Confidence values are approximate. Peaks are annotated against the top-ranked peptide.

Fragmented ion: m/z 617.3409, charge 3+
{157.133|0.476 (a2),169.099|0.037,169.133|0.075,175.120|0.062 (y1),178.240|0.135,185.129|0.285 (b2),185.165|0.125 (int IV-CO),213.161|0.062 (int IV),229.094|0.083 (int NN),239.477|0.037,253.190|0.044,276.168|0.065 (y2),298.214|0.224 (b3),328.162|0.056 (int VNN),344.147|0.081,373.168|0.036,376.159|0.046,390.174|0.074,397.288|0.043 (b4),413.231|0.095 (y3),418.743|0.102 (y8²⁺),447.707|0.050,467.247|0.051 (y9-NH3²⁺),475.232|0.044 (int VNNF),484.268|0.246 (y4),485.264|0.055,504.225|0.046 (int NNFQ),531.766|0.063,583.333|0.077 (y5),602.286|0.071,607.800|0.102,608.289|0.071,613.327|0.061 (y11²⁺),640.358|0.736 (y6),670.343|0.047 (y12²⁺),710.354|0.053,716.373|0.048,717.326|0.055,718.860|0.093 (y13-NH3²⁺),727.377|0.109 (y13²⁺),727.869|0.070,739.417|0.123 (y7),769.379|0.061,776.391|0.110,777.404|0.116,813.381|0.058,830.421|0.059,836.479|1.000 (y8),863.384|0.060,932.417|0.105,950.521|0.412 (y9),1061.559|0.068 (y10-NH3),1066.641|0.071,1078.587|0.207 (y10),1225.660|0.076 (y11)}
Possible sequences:
  AIIVNNFQNPVGVAHTR (99%)
Calculated monoisotopic mass: 1848.9959 Da
Precursor error: +2.7 ppm
Residues whose order the peaks leave open: A1-I2

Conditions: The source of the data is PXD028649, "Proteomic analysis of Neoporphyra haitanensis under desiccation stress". Sample source (organism): Pyropia haitanensis. Freeze-dried thalli lysed in SDT buffer, acetone-precipitated, trypsin-digested, desalted; peptides fractionated and analysed by nano-LC (Easy-nLC 1200, PepMap C18) MS/MS on an Orbitrap Fusion Lumos; label-free quantification. Conditions of this sample: material: thalli; treatment: hydrated (control). The peptides come from proteins digested with trypsin. How were the spectra acquired? On Orbitrap Fusion Lumos, using HCD.